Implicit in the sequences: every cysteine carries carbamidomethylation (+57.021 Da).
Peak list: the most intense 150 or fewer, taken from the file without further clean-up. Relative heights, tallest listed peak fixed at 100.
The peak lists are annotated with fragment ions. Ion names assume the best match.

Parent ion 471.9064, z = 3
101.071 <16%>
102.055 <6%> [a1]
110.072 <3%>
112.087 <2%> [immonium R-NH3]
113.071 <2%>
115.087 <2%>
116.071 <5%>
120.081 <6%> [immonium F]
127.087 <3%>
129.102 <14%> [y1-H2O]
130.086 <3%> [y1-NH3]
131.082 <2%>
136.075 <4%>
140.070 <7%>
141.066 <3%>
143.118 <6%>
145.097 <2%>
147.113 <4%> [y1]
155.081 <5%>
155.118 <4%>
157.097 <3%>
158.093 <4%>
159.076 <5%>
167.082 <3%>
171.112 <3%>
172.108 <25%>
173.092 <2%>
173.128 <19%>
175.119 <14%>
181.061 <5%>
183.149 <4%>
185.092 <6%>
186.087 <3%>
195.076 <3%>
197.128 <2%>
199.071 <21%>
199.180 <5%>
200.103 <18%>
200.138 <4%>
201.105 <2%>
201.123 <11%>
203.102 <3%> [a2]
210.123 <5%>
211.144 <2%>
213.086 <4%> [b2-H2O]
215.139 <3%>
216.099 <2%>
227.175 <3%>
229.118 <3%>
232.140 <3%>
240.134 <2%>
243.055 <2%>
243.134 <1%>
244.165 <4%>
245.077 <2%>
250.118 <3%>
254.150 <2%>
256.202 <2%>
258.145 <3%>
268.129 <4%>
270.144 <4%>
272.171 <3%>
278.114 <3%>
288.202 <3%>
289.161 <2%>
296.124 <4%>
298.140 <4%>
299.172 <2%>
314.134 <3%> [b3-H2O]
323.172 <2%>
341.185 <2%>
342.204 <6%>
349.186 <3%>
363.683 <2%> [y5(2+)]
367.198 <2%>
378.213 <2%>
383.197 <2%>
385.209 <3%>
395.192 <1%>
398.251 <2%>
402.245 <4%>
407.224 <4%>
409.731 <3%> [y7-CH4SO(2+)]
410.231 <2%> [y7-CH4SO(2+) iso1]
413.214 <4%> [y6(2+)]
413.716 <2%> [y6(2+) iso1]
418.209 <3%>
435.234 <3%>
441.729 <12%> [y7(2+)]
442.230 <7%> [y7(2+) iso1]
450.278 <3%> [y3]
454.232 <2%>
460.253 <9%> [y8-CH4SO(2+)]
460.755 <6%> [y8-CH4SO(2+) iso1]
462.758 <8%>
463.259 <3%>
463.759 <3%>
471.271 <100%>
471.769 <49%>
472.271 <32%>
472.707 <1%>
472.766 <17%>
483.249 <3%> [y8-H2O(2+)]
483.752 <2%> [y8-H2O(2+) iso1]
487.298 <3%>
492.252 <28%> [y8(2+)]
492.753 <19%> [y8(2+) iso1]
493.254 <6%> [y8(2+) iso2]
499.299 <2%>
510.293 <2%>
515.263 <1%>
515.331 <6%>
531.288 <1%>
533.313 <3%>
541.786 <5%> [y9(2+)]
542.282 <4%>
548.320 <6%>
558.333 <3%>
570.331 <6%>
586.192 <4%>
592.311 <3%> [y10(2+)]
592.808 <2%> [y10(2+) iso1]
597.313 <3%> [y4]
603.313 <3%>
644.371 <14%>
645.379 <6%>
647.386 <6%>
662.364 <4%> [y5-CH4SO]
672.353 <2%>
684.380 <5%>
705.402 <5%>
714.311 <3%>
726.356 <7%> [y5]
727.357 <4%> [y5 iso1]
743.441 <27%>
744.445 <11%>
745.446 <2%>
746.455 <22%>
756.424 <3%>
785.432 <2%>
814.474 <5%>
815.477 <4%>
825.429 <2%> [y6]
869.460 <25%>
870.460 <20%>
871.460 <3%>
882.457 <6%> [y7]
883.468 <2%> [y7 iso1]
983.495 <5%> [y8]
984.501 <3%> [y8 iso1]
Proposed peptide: ETTVTGVEM(+15.99)FRK
Match confidence: confident
Alternative assignments: none
Modifications: oxidation on M9
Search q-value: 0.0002
Precursor neutral mass: 1412.697 Da
Probably co-isolated: QAVLDQLR, charge 2, m/z 471.77; its peaks: y1 175.12, b2 200.10, y2 288.20, b3 299.17, y4 531.29, y5 644.37, y6 743.44, y7 814.47

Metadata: Proteolytic enzyme: trypsin. Instrument: Q Exactive, HCD.